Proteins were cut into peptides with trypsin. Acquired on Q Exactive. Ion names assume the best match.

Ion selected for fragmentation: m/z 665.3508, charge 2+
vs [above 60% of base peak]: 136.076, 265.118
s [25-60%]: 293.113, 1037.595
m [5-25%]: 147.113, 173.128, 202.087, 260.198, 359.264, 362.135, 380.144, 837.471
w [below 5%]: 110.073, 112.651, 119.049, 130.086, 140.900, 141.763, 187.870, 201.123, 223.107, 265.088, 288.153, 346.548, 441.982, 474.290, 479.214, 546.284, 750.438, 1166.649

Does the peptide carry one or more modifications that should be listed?
No modification to report.

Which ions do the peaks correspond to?
130.09 -> y1-NH3, 136.08 -> immonium Y, 147.11 -> y1, 173.13 -> internal SL-CO, 201.12 -> internal SL, 260.20 -> y2, 265.12 -> a2, 288.15 -> internal SLS, 293.11 -> b2, 359.26 -> y3, 362.14 -> b3-H2O, 380.14 -> b3, 474.29 -> y4, 479.21 -> internal SYLD, 750.44 -> y6, 837.47 -> y7, 1037.60 -> y9

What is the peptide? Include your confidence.
YESLSYLDVLK
P(correct): 0.99

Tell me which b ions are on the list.
b2 and b3.

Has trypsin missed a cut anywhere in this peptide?
No, none.

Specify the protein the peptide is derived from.
Uridylate kinase (pyrH, O31749), residues 182 to 192.

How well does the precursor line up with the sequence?
Taking 665.3505 as the calculated m/z, the error equals +0.5 ppm.